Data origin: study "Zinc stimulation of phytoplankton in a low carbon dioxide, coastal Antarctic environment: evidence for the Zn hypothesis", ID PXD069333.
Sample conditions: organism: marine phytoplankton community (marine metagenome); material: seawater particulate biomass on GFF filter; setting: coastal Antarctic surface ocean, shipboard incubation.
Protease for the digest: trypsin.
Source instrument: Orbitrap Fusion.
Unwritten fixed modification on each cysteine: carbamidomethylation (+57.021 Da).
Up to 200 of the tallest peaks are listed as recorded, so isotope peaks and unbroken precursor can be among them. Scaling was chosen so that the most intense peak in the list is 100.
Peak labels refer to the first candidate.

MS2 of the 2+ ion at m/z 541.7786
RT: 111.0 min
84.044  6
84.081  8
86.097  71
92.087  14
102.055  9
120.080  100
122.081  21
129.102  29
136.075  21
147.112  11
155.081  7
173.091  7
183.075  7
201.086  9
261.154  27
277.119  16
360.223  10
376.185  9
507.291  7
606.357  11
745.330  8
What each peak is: imm(E-H2O) (84.044) | imm(K-NH3) (84.081) | a1 (102.055) | imm(F) (120.080) | y1-H2O (129.102) | y1 (147.112) | a2 (173.091) | b2-H2O (183.075) | b2 (201.086) | y2 (261.154) | int(FE) (277.119) | y3 (360.223) | int(FEV) (376.185) | y4 (507.291) | y5 (606.357)
Call: EAFEVFVNK [0.99]
Modified residues: none; Chemical formula: C51H75N11O15; Theoretical neutral mass: 1081.5444 Da; Precursor mass error: -1.6 ppm; Explained intensity: 65%; Bonds covered: 6 of 8; Measured neutral mass: 1081.543 Da; Order not shown by the fragments: E1-A2, F3-E4